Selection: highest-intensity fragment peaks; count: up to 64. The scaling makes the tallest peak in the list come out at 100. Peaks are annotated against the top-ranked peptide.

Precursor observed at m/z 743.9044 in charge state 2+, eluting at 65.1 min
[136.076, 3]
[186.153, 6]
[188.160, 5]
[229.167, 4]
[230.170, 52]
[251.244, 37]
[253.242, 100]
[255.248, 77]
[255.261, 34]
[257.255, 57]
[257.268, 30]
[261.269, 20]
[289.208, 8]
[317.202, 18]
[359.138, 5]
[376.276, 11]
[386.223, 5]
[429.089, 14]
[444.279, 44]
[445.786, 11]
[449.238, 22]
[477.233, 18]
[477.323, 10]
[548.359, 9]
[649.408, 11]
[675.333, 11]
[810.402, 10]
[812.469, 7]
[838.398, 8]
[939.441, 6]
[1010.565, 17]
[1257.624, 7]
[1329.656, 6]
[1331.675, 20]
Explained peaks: {"376.28": "y1+", "477.32": "y2+", "548.36": "y3+", "649.41": "y4+", "812.47": "y5+", "1010.57": "y7+", "317.20": "b1+", "477.23": "b2+", "675.33": "b4+", "838.40": "b5+", "939.44": "b6+", "289.21": "a1+", "449.24": "a2+", "810.40": "a5+", "359.14": "int. C[+57.0215]PT", "136.08": "Imm-Y", "230.17": "intact tag"}
Best candidate: [+229.1629]-SC[+57.0215]PTYTATK[+229.1629] [99%]
Modified residues: a TMT 6/10/11-plex tag on the N-terminus, carbamidomethylation on C2 and a TMT 6/10/11-plex tag on K9
Molecular formula: C59[13C]8H109N13[15N]2O20S
Calculated monoisotopic mass: 1485.7903 Da
Share of listed intensity explained: 32%
Bonds covered: 7 of 8
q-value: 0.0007
From protein: 15-hydroxyprostaglandin dehydrogenase [NAD(+)] (A0A3Q2EKM4)
Precursor neutral mass: 1485.794 Da
Cleavage: one end was not made by the enzyme
Order not shown by the fragments: P3-T4

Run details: The sample was obtained from Cyprinodon variegatus. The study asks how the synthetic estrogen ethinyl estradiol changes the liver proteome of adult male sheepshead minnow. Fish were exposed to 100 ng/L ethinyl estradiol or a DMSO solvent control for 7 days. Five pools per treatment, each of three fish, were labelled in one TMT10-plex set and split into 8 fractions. The sample: run type: fraction series; material: liver; sex: male; TMT mix: 5 ethinyl estradiol 100 ng/L pools and 5 solvent control (DMSO) pools; time: 7 days exposure. Enzyme: trypsin. Source instrument: LTQ Orbitrap Elite.